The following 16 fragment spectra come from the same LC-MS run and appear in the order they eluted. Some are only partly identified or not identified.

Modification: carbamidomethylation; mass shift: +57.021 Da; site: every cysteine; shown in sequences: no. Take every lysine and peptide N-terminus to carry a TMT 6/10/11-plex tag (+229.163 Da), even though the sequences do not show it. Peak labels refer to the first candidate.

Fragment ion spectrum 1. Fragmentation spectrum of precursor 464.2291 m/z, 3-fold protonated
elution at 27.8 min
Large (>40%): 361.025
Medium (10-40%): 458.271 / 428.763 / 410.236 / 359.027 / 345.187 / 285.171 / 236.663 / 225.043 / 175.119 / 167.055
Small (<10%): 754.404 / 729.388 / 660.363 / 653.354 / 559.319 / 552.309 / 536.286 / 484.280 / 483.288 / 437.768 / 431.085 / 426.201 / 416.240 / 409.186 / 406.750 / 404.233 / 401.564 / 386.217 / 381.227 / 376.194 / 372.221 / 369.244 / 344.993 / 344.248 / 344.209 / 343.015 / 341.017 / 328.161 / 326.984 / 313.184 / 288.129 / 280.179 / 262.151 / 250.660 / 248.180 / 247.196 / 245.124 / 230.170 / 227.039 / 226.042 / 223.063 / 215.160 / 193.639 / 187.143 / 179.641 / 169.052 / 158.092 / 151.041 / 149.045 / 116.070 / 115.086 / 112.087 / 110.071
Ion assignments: Imm-R-NH3 112.087 | y1-NH3 158.092 | y1 175.119 | b1²⁺ 193.639 | intact tag 230.170 | y2-NH3 245.124 | b2²⁺ 250.660 | y2 262.151 | b3-H3PO4²⁺ 285.171 | y3-CH4SO 345.187 | b5-H3PO4²⁺ 386.217 | y3 409.186 | b5-H2O²⁺ 426.201 | y4-CH4SO 458.271 | b2-NH3 483.288 | y5-CH4SO 559.319 | y6-CH4SO 660.363
Best hit: RNS(ph)TTIM(ox)SR (very likely) / RNST(ph)TIM(ox)SR (long shot) / RNSTT(ph)IM(ox)SR (long shot)
Positional isomers that this scan does not fully resolve.
Modified residues: phosphorylation on S3 and oxidation on M7
Chemical formula: C49[13C]4H97N17[15N]O21PS
Matched intensity: 28%
Protein's organism: Homo sapiens
Neutral mass: 1389.665 Da

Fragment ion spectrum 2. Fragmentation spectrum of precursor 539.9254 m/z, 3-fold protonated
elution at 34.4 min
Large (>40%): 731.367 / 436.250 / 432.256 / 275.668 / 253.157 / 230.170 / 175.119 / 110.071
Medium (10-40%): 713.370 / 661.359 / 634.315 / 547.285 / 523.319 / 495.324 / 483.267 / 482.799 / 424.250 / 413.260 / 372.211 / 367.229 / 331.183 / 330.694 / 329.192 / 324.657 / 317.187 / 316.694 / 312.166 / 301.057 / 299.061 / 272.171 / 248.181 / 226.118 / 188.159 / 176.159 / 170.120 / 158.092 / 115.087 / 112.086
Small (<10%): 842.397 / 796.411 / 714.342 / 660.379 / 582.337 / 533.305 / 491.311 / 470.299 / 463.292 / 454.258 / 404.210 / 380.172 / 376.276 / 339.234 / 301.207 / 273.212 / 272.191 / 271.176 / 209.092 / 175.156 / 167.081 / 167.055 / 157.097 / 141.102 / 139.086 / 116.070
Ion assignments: Imm-H 110.071 | Imm-R-NH3 112.086 | y1-NH3 158.092 | y1 175.119 | intact tag 230.170 | b3-H2O²⁺ 253.157 | y3-NH3 312.166 | y3 329.192 | b4²⁺ 330.694 | a1 339.234 | b1 367.229 | b5²⁺ 404.210 | b2 424.250 | y5-H3PO4 483.267 | a3 495.324 | b3 523.319 | y6-H3PO4 582.337 | b4 660.379 | y7-H3PO4 713.370
Best hit: HGVHM(ox)MVAT(ph)PGR (near certain)
Modified residues: oxidation on M5 and phosphorylation on T9
Chemical formula: C62[13C]4H110N20[15N]O20PS2
Matched intensity: 44%
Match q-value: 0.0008
Protein's organism: Homo sapiens
Neutral mass: 1616.754 Da

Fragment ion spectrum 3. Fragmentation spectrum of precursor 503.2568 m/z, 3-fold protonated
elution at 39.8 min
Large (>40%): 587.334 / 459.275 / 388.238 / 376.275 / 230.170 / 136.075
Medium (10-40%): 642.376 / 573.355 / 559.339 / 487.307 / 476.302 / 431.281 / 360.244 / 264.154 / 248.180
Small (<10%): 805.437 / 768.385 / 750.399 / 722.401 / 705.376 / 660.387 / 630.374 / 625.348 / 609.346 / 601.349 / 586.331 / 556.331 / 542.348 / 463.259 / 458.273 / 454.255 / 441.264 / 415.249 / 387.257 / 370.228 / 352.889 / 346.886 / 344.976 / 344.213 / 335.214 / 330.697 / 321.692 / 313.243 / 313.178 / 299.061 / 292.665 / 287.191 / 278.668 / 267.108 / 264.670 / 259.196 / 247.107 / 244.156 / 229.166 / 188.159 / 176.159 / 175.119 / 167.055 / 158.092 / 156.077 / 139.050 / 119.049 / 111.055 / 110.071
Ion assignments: Imm-Y 136.075 | intact tag 230.170 | y2-NH3²⁺ 244.156 | a1 259.196 | b1 287.191 | y4-H3PO4²⁺ 330.697 | a2 360.244 | b2-H2O 370.228 | y1 376.275 | b2 388.238 | a3 431.281 | b3-H2O 441.264 | b3 459.275 | y2-NH3 487.307 | a4 559.339 | y3-H3PO4 573.355 | b4 587.334 | y4-H3PO4 660.387 | a5 722.401 | b5 750.399
Best hit: GTAQYSS(ph)QK (likely) / GTAQYS(ph)SQK (long shot)
Positional isomers that this scan does not fully resolve.
Protein's organism: Homo sapiens
Neutral mass: 1506.749 Da

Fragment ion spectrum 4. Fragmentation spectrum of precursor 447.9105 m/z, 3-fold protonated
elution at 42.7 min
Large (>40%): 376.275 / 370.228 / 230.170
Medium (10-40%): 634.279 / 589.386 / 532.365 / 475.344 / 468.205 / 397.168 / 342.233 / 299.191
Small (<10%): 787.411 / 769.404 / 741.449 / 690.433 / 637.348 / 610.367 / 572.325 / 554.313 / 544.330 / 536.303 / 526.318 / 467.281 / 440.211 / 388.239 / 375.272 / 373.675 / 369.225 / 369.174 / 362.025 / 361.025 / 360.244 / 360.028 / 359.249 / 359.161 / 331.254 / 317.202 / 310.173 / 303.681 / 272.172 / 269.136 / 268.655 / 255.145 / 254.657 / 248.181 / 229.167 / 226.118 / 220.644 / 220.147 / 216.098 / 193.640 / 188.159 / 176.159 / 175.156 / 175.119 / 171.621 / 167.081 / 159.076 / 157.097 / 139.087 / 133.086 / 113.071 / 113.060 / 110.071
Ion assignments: internal-GV 157.097 | internal-TG 159.076 | internal-TGG 216.098 | intact tag 230.170 | y1-NH3 359.249 | a1 369.174 | b2-H3PO4 370.228 | y1 376.275 | b1 397.168 | a2 440.211 | b3-H3PO4 467.281 | b2 468.205 | y2 475.344 | y3 532.365 | b4-H3PO4 554.313 | y4 589.386 | b4-H2O 634.279 | y5 690.433 | b7-H3PO4 769.404
Best hit: S(ph)APSTGGVK (near certain)
Modified residues: phosphorylation on S1
Chemical formula: C49[13C]8H99N12[15N]2O20P
Matched intensity: 66%
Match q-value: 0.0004
Protein's organism: Homo sapiens
Neutral mass: 1340.710 Da

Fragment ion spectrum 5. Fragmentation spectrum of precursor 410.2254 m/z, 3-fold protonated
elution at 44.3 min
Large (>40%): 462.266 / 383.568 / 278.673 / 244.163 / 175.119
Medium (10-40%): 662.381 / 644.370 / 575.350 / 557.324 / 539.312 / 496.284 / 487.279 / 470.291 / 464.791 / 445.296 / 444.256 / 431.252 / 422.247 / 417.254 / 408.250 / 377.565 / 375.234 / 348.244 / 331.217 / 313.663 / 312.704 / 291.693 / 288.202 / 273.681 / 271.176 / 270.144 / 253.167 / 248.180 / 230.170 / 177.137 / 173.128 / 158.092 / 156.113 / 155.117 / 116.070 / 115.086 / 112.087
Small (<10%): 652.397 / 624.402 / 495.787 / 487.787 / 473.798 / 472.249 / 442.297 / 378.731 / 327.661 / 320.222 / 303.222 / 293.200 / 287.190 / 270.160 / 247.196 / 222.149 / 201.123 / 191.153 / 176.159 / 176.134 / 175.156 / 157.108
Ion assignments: Imm-R-NH3 112.087 | y1-H2O 157.108 | y1-NH3 158.092 | internal-LS-CO 173.128 | y1 175.119 | internal-LS 201.123 | intact tag 230.170 | b2²⁺ 244.163 | y2-NH3 271.176 | b3-H3PO4²⁺ 278.673 | y2 288.202 | a1 303.222 | b3²⁺ 327.661 | b1 331.217 | y3 375.234 | parent-H3PO4³⁺ 377.565 | b5-H3PO4²⁺ 378.731 | b6-H3PO4²⁺ 422.247 | y4-H2O 444.256 | y4 462.266 | b2-NH3 470.291 | y5 575.350 | y6-H3PO4 644.370
Best hit: TRS(ph)LSSLR (near certain)
Modified residues: phosphorylation on S3
Chemical formula: C45[13C]4H91N15[15N]O18P
Matched intensity: 54%
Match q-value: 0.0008
Protein's organism: Homo sapiens
Neutral mass: 1227.654 Da

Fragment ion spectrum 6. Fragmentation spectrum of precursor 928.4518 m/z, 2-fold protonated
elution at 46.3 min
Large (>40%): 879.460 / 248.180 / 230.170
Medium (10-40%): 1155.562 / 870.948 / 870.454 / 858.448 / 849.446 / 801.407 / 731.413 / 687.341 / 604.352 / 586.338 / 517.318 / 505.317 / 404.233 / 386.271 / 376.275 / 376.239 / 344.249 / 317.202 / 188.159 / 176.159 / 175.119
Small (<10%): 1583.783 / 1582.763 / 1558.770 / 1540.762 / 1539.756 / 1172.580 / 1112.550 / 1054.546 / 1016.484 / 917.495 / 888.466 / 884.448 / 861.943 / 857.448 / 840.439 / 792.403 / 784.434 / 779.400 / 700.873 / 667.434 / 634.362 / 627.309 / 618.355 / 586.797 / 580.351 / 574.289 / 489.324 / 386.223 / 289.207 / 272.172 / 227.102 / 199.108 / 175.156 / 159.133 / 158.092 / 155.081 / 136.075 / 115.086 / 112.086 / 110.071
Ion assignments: Imm-R-NH3 112.086 | y1-NH3 158.092 | y1 175.119 | intact tag 230.170 | a1 289.207 | b1 317.202 | a2 376.239 | b2-H2O 386.223 | b2 404.233 | a3 489.324 | b3 517.318 | b4-H3PO4 586.338 | y11²⁺ 586.797 | y7 687.341 | b6-H3PO4 784.434 | b14-H3PO4²⁺ 792.403 | parent-H3PO4²⁺ 879.460 | y11-NH3 1155.562 | y11 1172.580
Best hit: SSLS(ph)PTMRPGTGAER (near certain)
Modified residues: phosphorylation on S4
Chemical formula: C70[13C]4H128N22[15N]O28PS
Matched intensity: 39%
Neutral mass: 1854.889 Da

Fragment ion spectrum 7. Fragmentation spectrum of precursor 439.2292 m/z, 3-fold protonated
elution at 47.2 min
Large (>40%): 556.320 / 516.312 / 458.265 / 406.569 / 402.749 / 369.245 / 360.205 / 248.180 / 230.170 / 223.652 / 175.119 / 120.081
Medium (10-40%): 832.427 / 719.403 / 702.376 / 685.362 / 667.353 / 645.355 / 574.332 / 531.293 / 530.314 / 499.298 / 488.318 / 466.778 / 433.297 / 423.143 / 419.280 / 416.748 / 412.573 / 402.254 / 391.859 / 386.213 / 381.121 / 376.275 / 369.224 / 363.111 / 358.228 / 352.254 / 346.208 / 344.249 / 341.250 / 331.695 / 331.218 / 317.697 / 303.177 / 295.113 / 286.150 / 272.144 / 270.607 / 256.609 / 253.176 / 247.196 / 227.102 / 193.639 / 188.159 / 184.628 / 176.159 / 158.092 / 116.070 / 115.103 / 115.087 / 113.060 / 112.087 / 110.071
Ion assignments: Imm-R-NH3 112.087 | Imm-F 120.081 | y1-NH3 158.092 | y1 175.119 | b1²⁺ 193.639 | intact tag 230.170 | y2-NH3 286.150 | y2 303.177 | b3²⁺ 331.695 | b4²⁺ 360.205 | y3-H3PO4 386.213 | parent-H3PO4³⁺ 406.569 | b5²⁺ 416.748 | b6-H3PO4²⁺ 458.265 | y4-H3PO4 499.298 | b2-NH3 516.312 | y5-H3PO4 556.320 | b3-NH3 645.355 | y6-H3PO4 685.362 | b4-NH3 702.376 | b4 719.403 | y7-H3PO4 832.427
Best hit: RFEGLT(ph)QR (near certain)
Modified residues: phosphorylation on T6
Chemical formula: C51[13C]4H92N16[15N]O18P
Matched intensity: 48%
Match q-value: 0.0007
Protein's organism: Homo sapiens
Neutral mass: 1314.666 Da

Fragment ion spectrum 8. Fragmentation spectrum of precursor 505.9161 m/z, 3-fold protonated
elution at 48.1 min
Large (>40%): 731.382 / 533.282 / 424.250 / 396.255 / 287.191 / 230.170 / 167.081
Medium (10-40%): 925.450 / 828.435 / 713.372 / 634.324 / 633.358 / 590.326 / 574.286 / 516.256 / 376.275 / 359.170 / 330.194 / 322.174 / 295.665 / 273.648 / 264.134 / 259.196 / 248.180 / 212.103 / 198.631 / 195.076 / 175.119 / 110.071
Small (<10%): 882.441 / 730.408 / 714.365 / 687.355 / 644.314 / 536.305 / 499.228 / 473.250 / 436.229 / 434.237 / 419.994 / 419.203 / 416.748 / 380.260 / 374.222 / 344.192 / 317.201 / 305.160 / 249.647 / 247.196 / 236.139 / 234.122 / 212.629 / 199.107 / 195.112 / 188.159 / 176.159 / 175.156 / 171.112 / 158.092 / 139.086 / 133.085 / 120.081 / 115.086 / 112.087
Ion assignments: Imm-H 110.071 | Imm-R-NH3 112.087 | Imm-F 120.081 | y1-NH3 158.092 | internal-PT-CO 171.112 | y1 175.119 | internal-PP 195.112 | internal-PT 199.107 | internal-PN 212.103 | b2²⁺ 212.629 | intact tag 230.170 | a1 259.196 | b1 287.191 | b4-H3PO4²⁺ 295.665 | y2-NH3 305.160 | b5-H3PO4²⁺ 344.192 | internal-PNF 359.170 | a2 396.255 | y3-NH3 419.203 | b2 424.250 | y3 436.229 | parent-H3PO4³⁺ 473.250 | y4-NH3 516.256 | y4 533.282 | b4-H3PO4 590.326 | y5 634.324 | y6-H2O 713.372 | y6 731.382 | y7 828.435
Best hit: GHPS(ph)PPTPNFR (near certain)
Modified residues: phosphorylation on S4
Chemical formula: C62[13C]4H100N18[15N]O20P
Matched intensity: 63%
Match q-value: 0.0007
Protein's organism: Homo sapiens
Neutral mass: 1514.726 Da

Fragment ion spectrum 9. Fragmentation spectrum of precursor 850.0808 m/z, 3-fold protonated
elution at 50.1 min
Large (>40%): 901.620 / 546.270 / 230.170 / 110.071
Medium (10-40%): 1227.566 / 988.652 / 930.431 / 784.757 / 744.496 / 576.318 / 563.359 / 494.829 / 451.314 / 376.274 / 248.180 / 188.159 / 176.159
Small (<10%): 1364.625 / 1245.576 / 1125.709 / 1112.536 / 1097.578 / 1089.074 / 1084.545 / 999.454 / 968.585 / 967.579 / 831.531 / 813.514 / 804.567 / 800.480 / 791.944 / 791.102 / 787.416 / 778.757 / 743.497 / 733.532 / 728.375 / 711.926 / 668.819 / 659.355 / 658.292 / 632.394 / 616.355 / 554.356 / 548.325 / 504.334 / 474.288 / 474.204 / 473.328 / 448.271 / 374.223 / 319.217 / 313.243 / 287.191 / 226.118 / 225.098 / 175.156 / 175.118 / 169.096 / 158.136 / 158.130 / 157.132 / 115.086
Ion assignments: Imm-H 110.071 | internal-PA 169.096 | internal-HS 225.098 | intact tag 230.170 | b1 287.191 | b2 374.223 | y1 376.274 | y4²⁺ 451.314 | y5²⁺ 494.829 | b4 546.270 | y6-H2O²⁺ 554.356 | y6²⁺ 563.359 | b5 659.355 | y9-H3PO4²⁺ 711.926 | b6-H3PO4 728.375 | y2 733.532 | y3 804.567 | y4 901.620 | b8-H3PO4 930.431 | y5 988.652 | y6 1125.709
Best hit: GSGDIS(ph)SDS(ph)IDHSPAKK (likely) / GSGDISS(ph)DS(ph)IDHSPAKK (long shot)
Positional isomers that this scan does not fully resolve.
Protein's organism: Homo sapiens
Neutral mass: 2547.221 Da

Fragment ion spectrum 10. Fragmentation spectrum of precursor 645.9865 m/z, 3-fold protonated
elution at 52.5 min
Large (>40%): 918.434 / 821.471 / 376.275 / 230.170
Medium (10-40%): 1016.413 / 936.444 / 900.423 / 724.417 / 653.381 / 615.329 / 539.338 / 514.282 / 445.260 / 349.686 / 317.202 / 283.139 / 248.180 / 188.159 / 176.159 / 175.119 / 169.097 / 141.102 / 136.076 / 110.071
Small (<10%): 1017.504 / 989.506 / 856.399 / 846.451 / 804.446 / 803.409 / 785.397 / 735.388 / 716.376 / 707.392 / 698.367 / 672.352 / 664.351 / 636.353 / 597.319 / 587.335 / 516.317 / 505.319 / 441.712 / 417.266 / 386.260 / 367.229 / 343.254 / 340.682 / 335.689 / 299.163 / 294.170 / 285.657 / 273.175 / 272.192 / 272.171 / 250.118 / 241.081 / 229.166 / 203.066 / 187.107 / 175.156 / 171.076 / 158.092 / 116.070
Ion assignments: Imm-Y 136.076 | internal-PA-CO 141.102 | internal-PA 169.097 | internal-SD 203.066 | intact tag 230.170 | internal-PAN 283.139 | b1 317.202 | y1 376.275 | a2 417.266 | b2 445.260 | b3-H3PO4 514.282 | y2 539.338 | b4-H3PO4 615.329 | y3-NH3 636.353 | y3 653.381 | y4-NH3 707.392 | b5-H3PO4 716.376 | y4 724.417 | b6-H3PO4 803.409 | y5-NH3 804.446 | y5 821.471 | b7-H3PO4 918.434 | b7 1016.413 | b8-H3PO4 1017.504
Best hit: SQS(ph)TTSDVPANYK (likely) / SQST(ph)TSDVPANYK (long shot) / SQSTT(ph)SDVPANYK (long shot) / SQSTTS(ph)DVPANYK (long shot)
Positional isomers that this scan does not fully resolve.
Protein's organism: Homo sapiens
Neutral mass: 1934.938 Da

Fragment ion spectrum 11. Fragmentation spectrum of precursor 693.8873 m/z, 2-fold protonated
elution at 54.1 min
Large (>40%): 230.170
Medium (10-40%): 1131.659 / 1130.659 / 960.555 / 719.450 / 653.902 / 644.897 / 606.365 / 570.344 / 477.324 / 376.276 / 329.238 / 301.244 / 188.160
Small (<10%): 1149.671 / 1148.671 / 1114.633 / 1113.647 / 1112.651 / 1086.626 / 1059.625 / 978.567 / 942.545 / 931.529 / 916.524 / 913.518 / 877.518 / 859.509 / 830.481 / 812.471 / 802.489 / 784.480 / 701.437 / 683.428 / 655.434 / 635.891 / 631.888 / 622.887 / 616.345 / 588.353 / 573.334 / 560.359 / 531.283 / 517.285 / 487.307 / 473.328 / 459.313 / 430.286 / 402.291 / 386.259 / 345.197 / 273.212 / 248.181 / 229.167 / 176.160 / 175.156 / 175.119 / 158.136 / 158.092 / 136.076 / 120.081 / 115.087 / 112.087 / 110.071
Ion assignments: intact tag 230.170 | a1 301.244 | b1 329.238 | y1 376.276 | a2 402.291 | b2 430.286 | a3 459.313 | y2 477.324 | b3 487.307 | b4-H3PO4 570.344 | y3-H2O 588.353 | y3 606.365 | parent-H3PO4²⁺ 644.897 | b5-H3PO4 683.428 | y4-H2O 701.437 | y4 719.450 | y5-H3PO4 802.489 | b6-H3PO4 812.471 | y6-H3PO4 859.509 | b7-H3PO4 913.518 | y7-H3PO4 960.555
Best hit: VTGT(ph)LETK (near certain)
Modified residues: phosphorylation on T4
Chemical formula: C52[13C]8H106N11[15N]2O21P
Matched intensity: 60%
Protein's organism: Homo sapiens
Neutral mass: 1385.760 Da

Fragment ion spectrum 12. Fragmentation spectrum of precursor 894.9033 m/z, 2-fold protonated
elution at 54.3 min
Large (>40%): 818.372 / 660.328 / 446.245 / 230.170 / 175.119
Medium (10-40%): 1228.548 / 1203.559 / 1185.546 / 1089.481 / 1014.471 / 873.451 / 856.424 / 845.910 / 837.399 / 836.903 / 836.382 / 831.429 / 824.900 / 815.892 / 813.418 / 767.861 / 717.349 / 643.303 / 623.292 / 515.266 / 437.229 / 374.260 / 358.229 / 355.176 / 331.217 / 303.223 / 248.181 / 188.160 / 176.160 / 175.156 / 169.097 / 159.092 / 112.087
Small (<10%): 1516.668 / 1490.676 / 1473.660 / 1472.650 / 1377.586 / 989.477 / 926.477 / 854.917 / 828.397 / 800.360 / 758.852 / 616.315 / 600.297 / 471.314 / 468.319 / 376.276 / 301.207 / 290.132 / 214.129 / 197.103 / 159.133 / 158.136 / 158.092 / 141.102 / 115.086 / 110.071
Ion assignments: Imm-R-NH3 112.087 | internal-PA-CO 141.102 | y1-NH3 158.092 | Imm-W 159.092 | internal-PA 169.097 | y1 175.119 | internal-GR 214.129 | intact tag 230.170 | a1 303.223 | b1 331.217 | internal-PAW 355.176 | y7²⁺ 437.229 | b2 446.245 | b3-H3PO4 515.266 | b10-H3PO4²⁺ 600.297 | b4-H3PO4 616.315 | y11-H3PO4²⁺ 623.292 | y5-NH3 643.303 | y5 660.328 | b12-H3PO4²⁺ 758.852 | b6-H3PO4 818.372 | parent-H3PO4²⁺ 845.910 | y7-NH3 856.424 | y7 873.451
Best hit: TDS(ph)TSDGRPAWMR (toss-up) / TDSTS(ph)DGRPAWMR (long shot) / TDST(ph)SDGRPAWMR (long shot)
Positional isomers that this scan does not fully resolve.
Protein's organism: Homo sapiens
Neutral mass: 1787.792 Da

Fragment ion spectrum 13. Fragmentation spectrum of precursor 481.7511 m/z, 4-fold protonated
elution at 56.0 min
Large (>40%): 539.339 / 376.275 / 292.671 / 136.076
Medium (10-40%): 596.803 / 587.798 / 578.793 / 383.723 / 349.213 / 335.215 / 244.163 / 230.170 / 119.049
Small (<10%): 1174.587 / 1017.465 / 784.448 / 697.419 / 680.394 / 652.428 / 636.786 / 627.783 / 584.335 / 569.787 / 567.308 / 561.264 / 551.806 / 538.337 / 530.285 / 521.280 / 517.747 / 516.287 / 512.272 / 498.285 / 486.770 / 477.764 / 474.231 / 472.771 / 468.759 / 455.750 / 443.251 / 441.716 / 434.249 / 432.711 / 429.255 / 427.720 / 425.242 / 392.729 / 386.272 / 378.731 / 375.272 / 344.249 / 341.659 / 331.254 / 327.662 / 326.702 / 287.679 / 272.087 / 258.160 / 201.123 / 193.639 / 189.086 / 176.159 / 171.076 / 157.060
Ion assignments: Imm-Y 136.076 | internal-ST-H2O 171.076 | internal-ST 189.086 | b1²⁺ 193.639 | internal-LS 201.123 | intact tag 230.170 | b2²⁺ 258.160 | b3-H3PO4²⁺ 292.671 | b3²⁺ 341.659 | b4-H3PO4²⁺ 349.213 | y1 376.275 | b1 386.272 | b5-H3PO4²⁺ 392.729 | b5-H2O²⁺ 432.711 | b5²⁺ 441.716 | b6-H3PO4²⁺ 443.251 | b7-H3PO4²⁺ 486.770 | b2-NH3 498.285 | b8-H3PO4²⁺ 530.285 | y2 539.339 | b3-H3PO4 584.335 | b9-H3PO4²⁺ 587.798 | b9-H2O²⁺ 627.783 | b9²⁺ 636.786 | y3 652.428 | b4-H3PO4 697.419 | b5-H3PO4 784.448 | b9-H3PO4 1174.587
Best hit: RES(ph)LSTSSDLYK (near certain)
Modified residues: phosphorylation on S3
Chemical formula: C74[13C]8H137N18[15N]2O30P
Matched intensity: 71%
Protein's organism: Homo sapiens
Neutral mass: 1922.975 Da

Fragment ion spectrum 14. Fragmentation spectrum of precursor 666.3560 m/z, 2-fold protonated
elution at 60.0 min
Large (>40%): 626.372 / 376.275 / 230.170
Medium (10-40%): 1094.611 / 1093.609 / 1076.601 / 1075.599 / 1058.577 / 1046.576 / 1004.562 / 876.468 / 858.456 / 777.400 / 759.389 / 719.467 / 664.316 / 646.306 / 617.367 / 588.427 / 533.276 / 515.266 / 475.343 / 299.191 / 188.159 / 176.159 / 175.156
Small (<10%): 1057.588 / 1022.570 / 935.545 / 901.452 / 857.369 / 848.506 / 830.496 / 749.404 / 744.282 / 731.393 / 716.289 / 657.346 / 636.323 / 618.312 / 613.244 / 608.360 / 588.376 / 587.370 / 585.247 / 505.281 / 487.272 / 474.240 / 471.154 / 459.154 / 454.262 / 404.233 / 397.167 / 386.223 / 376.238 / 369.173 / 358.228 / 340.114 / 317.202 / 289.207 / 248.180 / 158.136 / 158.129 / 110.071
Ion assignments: intact tag 230.170 | a1 369.173 | y1 376.275 | b2-H3PO4 386.223 | b1 397.167 | y2 475.343 | b3-H3PO4 515.266 | a3 585.247 | y3 588.427 | b3 613.244 | parent-H3PO4²⁺ 617.367 | b4-H3PO4 646.306 | parent-H2O²⁺ 657.346 | a4 716.289 | y4 719.467 | b4 744.282 | b5-H3PO4 759.389 | y5-H2O 830.496 | y5 848.506 | b5 857.369 | b6-H3PO4 858.456 | y6 935.545
Best hit: S(ph)SEMLVK (very likely)
Modified residues: phosphorylation on S1
Chemical formula: C49[13C]8H101N10[15N]2O19PS
Matched intensity: 45%
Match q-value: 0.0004
Protein's organism: Homo sapiens
Neutral mass: 1330.697 Da

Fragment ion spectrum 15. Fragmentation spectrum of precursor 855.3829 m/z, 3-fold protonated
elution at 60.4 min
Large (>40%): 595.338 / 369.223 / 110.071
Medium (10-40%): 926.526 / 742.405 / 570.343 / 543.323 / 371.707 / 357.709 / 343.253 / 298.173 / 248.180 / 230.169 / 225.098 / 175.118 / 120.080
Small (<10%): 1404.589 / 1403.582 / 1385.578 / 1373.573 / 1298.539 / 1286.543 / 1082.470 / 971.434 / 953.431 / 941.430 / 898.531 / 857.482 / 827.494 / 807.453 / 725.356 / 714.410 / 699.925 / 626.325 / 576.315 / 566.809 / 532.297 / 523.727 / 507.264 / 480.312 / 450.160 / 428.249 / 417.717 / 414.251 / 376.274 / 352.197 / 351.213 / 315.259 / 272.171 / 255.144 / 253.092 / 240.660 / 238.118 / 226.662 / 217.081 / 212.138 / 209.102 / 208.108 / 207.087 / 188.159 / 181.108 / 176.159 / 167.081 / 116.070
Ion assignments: Imm-H 110.071 | Imm-F 120.080 | y1 175.118 | internal-AH-CO 181.108 | internal-HS-H2O 207.087 | internal-AH 209.102 | internal-SE 217.081 | internal-HS 225.098 | intact tag 230.169 | b2²⁺ 240.660 | internal-HD 253.092 | y2-NH3 255.144 | y2 272.171 | b3²⁺ 298.173 | a1 315.259 | b1 343.253 | y3-H2O 351.213 | y3-NH3 352.197 | y3 369.223 | b4²⁺ 371.707 | b5²⁺ 428.249 | b2 480.312 | b7²⁺ 532.297 | b8-H2O²⁺ 566.809 | b3 595.338 | y6-H3PO4 626.325 | a4 714.410 | b4 742.405 | a6 898.531 | b6 926.526 | y9-H3PO4 971.434 | y13-H3PO4 1403.582 | y13-H3PO4 iso1 1404.589
Best hit: LHDFLAHSSEESEETSS(ph)PPR (likely) / LHDFLAHSSEESEET(ph)SSPPR (long shot) / LHDFLAHSSEESEETS(ph)SPPR (long shot)
Positional isomers that this scan does not fully resolve.
Protein's organism: Homo sapiens
Neutral mass: 2563.127 Da

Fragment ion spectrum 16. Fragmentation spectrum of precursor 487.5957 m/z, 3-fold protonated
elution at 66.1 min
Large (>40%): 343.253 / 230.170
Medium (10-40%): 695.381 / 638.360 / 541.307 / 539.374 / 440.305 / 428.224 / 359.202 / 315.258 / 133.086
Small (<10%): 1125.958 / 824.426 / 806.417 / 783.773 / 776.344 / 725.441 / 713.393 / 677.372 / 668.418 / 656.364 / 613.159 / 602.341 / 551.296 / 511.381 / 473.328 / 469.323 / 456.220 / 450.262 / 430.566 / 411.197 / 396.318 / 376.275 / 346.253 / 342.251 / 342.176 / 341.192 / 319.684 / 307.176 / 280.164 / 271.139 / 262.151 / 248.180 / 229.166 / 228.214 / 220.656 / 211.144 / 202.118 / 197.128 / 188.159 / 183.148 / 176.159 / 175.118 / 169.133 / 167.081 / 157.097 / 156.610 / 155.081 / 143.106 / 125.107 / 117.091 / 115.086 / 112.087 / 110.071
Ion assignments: Imm-R-NH3 112.087 | internal-GP 155.081 | internal-PV-CO 169.133 | y1 175.118 | internal-PL-CO 183.148 | internal-PV 197.128 | internal-PL 211.144 | intact tag 230.170 | y2 262.151 | a1 315.258 | y6-H3PO4²⁺ 319.684 | y3-H2O 341.192 | y3-NH3 342.176 | b1 343.253 | y3 359.202 | y4-H3PO4 428.224 | b2 440.305 | a3 511.381 | b3 539.374 | y5-H3PO4 541.307 | y6-H3PO4 638.360 | b4 668.418 | y7-H3PO4 695.381 | b5 725.441 | y8-H3PO4 824.426
Best hit: IPVEGPLS(ph)PSR (near certain)
Modified residues: phosphorylation on S8
Chemical formula: C59[13C]4H107N15[15N]O21P
Matched intensity: 75%
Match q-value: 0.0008
Protein's organism: Homo sapiens
Neutral mass: 1459.765 Da

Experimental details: This one is from Homo sapiens. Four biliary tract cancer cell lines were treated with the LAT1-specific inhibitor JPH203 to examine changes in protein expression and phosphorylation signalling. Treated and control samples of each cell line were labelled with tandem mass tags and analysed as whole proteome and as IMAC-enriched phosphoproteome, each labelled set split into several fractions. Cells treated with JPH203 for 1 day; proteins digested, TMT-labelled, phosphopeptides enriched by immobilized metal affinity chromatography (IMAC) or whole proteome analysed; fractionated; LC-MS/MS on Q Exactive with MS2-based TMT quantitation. The sample: strain: KKU-213; material: biliary tract cancer cells; extract: IMAC phosphopeptide enrichment. The protease used was trypsin. The instrument was Q Exactive.